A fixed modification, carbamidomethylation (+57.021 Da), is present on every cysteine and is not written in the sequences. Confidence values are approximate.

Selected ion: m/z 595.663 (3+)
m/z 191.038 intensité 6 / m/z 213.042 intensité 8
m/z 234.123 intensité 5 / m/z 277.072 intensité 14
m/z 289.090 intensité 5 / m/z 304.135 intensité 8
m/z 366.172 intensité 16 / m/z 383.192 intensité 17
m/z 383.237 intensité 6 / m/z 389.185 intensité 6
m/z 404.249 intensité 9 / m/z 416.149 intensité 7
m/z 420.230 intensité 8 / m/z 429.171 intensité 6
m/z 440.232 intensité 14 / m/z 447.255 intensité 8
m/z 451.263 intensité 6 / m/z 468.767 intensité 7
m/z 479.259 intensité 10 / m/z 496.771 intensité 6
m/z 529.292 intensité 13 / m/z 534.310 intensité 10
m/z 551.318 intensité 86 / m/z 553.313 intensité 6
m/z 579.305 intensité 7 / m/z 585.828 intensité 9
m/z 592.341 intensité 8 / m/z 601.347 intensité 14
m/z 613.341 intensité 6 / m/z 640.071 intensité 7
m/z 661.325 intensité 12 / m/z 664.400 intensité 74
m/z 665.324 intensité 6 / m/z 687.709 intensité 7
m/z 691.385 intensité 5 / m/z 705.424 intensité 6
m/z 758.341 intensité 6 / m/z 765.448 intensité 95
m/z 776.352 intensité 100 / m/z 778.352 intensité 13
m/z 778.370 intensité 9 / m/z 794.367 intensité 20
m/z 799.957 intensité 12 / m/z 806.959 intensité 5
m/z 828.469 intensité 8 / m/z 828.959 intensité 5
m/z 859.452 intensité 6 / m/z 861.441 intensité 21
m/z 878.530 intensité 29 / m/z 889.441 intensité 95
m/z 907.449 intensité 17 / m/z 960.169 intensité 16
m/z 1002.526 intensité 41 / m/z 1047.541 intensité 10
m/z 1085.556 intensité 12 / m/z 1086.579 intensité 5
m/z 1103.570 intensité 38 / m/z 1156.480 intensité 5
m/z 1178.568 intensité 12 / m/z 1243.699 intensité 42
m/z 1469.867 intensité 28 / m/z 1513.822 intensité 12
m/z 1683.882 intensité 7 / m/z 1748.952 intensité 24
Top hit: EGELIHDLLTIFVSAK, firm, 99%
Chemical formula: C82H133N19O25
Monoisotopic mass: 1783.9720 Da
Matched intensity: 63%
Bond coverage: 10 of 15
Protein match: Eukaryotic translation initiation factor 3 subunit M (Eif3m, Q99JX4)
Protein's organism: Mus musculus
Observed mass: 1783.967 Da
Residues whose order the peaks leave open: H6-D7, V13-K16
Ions assigned:
y4	404.249
internal IFVS	447.255
internal LIHD	479.259
y5	551.318
b6-H2O	661.325
y6	664.400
y7	765.448
b7-H2O	776.352
b7	794.367
y14++	799.957
y15++	828.469
y8	878.530
b8-H2O	889.441
b8	907.449
b9-H2O	1002.526
b10-H2O	1103.570
y11	1243.699
y13	1469.867

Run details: Derived from Mus musculus. Experimental condition: treatment: proximity-dependent biotinylation of Lima1 interactors; extract: anti-biotin antibody enrichment of biotinylated peptides. Enzyme: trypsin. Data were collected on timsTOF Pro. Fragments with a clear isotope pattern were recalculated as singly charged ions.